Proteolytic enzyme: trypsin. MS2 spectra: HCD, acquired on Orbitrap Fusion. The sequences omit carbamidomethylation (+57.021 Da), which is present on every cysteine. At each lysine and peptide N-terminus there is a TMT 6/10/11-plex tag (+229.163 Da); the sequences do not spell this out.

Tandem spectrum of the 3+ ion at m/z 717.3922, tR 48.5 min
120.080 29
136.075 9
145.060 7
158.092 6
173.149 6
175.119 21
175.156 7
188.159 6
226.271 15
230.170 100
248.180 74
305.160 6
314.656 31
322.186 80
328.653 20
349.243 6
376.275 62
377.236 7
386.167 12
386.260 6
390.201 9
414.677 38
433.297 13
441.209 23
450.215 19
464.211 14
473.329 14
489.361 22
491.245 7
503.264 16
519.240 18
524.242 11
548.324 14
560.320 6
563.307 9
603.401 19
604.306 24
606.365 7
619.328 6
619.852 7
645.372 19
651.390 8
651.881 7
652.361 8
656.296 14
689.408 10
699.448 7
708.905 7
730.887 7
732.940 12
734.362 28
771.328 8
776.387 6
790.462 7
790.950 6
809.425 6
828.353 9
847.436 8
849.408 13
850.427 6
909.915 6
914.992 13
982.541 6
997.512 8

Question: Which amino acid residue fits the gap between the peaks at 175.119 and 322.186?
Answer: The gap equals 147.067 and corresponds to phenylalanine (F), which has a residue mass of 147.068.

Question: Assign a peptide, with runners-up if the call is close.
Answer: FGQGDLPKPIN(+0.98)SDFR (prob. 95%)

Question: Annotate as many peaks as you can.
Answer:
- 120.080: immonium F
- 158.092: y1-NH3
- 175.119: y1
- 230.170: intact tag
- 305.160: y2-NH3
- 322.186: y2
- 349.243: a1
- 377.236: b1
- 524.242: y4
- 619.328: b4
- 651.390: b8²⁺
- 652.361: y9²⁺
- 708.905: y10²⁺
- 734.362: b5
- 847.436: b6
- 849.408: y7
- 914.992: b13²⁺

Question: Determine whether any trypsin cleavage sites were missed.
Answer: No, none.